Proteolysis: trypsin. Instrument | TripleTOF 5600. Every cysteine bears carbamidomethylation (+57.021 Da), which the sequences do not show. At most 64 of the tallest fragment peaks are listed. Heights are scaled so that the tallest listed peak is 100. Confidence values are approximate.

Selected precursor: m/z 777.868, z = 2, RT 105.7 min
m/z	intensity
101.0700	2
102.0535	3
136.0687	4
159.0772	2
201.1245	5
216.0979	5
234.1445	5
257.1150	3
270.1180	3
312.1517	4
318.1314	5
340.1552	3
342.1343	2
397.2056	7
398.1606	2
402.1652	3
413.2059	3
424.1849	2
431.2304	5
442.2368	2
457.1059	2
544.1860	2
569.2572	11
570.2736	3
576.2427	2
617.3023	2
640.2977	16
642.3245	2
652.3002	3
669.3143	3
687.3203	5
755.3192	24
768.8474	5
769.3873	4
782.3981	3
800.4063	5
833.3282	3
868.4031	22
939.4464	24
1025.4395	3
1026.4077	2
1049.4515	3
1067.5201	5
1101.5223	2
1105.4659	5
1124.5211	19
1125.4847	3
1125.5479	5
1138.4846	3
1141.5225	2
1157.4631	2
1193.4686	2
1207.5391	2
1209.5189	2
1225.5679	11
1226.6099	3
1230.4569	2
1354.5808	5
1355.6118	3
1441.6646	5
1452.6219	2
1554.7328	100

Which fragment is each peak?
234.1445: y2 +SK
397.2056: y3 +Y
569.2572: y5 +GD
640.2977: y6 +A
755.3192: y7 +D
868.4031: y8 +I
939.4464: y9 +A
1067.5201: y10 +Q
1124.5211: y11 +G
1225.5679: y12 +T
1441.6646: y14 +SE
201.1245: b2 +LS
687.3203: b7
800.4063: b8 +I
1207.5391: y12-H2O
312.1517: b3-H2O
413.2059: b4-H2O
669.3143: b7-H2O
782.3981: b8-H2O
1141.5225: b12-NH3
768.8474: prec-H2O^2
1554.7328: prec
159.0772: TG internal
318.1314: SET internal
101.0700: imm(Q)
102.0535: imm(E)

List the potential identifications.
LSETGQAIDAGDYSK
Assignment confidence: almost certain, 99%
Not ruled out: none close

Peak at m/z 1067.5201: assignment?
m/z: 1067.5201 | Ion: y10 | Description: the last 10 residues (QAIDAGDYSK), charge 1+

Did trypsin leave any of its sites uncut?
No, none.

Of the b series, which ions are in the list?
b2, b7 and b8.

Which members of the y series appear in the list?
y2, y3, y5, y6, y7, y8, y9, y10, y11, y12 and y14.